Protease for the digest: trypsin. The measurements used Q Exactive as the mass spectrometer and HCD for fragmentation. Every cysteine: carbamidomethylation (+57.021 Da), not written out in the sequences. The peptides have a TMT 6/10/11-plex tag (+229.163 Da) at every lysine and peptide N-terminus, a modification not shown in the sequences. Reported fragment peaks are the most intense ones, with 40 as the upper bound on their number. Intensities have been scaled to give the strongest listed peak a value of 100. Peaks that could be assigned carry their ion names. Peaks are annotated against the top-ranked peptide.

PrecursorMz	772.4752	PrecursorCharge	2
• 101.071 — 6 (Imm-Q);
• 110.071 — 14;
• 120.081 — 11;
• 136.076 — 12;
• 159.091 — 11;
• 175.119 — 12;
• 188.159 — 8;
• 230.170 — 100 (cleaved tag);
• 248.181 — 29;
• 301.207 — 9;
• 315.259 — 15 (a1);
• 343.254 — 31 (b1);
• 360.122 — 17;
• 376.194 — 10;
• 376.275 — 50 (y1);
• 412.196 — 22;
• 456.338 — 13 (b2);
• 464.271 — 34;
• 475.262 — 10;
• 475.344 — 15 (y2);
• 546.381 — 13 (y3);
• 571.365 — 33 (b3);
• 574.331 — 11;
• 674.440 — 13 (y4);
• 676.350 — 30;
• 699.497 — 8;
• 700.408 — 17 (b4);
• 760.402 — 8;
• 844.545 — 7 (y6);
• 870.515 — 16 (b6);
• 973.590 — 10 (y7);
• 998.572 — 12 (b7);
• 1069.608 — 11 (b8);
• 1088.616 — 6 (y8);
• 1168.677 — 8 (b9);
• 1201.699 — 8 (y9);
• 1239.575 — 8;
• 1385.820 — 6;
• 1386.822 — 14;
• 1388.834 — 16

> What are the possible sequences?
LLDEAVQAVK
ID confidence: secure, 99%

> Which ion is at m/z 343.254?
mz=343.254; ion=b1; description=the first residue (L), charge 1+

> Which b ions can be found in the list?
b1, b2, b3, b4, b6, b7, b8 and b9.

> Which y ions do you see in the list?
y1, y2, y3, y4, y6, y7, y8 and y9.

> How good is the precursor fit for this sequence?
The theoretical m/z is 772.4766, which gives an error of -1.8 ppm.